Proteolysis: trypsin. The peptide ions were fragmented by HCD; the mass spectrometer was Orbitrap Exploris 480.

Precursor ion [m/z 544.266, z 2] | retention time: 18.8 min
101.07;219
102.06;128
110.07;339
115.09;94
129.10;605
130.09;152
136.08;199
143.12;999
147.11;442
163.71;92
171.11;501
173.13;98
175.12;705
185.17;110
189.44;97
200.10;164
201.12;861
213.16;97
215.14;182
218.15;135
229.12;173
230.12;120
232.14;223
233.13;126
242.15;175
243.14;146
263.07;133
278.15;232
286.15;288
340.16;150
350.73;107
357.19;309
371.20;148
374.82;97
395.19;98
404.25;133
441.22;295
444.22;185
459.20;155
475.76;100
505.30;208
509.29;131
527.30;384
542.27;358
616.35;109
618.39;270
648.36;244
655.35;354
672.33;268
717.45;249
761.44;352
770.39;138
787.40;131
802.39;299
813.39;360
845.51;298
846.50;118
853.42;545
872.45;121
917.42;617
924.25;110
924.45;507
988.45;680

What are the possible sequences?
VADM[+15.9949]LTYMK - firm, 99%

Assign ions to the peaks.
  129.10 y1-H2O
  130.09 y1-NH3
  136.08 imm. Y
  143.12 a2
  147.11 y1
  171.11 b2
  278.15 y2
  441.22 y3
  542.27 y4
  655.35 y5
  802.39 y6
  853.42 y7-CH4SO
  917.42 y7
  988.45 y8

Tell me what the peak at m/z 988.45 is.
That peak, m/z 988.45, is y8: the last 8 residues (ADMLTYMK), charge 1+.